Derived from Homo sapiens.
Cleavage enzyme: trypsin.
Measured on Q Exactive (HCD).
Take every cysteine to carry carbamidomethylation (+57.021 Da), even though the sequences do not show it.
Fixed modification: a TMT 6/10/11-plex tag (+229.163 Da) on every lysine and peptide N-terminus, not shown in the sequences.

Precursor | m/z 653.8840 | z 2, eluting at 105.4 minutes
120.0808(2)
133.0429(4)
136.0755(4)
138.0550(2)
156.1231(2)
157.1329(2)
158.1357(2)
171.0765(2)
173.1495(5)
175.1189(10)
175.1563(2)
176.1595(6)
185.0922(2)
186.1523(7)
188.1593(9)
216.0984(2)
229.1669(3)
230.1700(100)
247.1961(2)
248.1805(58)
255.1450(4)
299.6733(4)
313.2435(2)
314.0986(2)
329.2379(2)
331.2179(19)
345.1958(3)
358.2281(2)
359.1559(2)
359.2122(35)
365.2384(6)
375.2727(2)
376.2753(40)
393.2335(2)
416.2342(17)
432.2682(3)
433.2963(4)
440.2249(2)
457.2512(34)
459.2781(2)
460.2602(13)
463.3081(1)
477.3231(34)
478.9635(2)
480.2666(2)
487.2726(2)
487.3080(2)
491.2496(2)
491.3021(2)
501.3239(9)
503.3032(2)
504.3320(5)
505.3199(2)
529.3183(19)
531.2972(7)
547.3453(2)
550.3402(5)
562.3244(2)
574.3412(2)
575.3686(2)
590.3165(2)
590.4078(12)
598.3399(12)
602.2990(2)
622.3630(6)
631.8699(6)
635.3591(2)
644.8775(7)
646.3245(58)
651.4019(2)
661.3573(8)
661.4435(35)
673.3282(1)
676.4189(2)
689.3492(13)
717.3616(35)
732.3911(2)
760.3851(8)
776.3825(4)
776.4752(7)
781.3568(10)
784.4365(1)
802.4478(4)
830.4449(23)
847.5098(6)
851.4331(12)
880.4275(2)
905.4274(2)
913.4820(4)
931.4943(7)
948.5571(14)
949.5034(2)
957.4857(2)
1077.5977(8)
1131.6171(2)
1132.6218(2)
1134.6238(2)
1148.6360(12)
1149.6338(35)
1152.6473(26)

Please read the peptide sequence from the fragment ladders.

Precursor: m/z 653.8840; charge: 2+; neutral mass: 1305.753 Da.

Take water plus a proton (19.018) as the start and read the y series from the C-terminus:
y1 376.2753: +357.2575 = K(+229.16)
y2 477.3231: +101.0478 = T
y3 590.4078: +113.0847 = L/I
y4 661.4435: +71.0357 = A
y5 776.4752: +115.0317 = D
y6 847.5098: +71.0346 = A
y7 948.5571: +101.0473 = T
From the last y ion to the intact peptide (MH+): 358.20 = E with the terminal +229.16

Take a proton (1.007) as the start and read the b series from the N-terminus:
b1 359.2122: +358.2049 = E with the terminal +229.16
b2 460.2602: +101.0480 = T
b3 531.2972: +71.0370 = A
b4 646.3245: +115.0273 = D
b5 717.3616: +71.0371 = A
b6 830.4449: +113.0833 = L/I
b7 931.4943: +101.0494 = T
Last b -> MH+ - H2O (whole peptide): 357.26 = K(+229.16)

Assigned peptide ETADAITK, theoretical mass 1305.755 Da. The mass differences alone cannot distinguish L from I.

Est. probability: 99%
Peak assignments: tag ion at 230.17; a1 at 331.22; internal-TADA at 359.16; b1 at 359.21; y1 at 376.28; a2 at 432.27; b2 at 460.26; y2 at 477.32; a3 at 503.30; b3 at 531.30; y3 at 590.41; precursor-H2O++ at 644.88; b4 at 646.32; y4 at 661.44; b5 at 717.36; y5 at 776.48; a6 at 802.45; b6 at 830.44; y6 at 847.51; b7-H2O at 913.48; b7 at 931.49; y7 at 948.56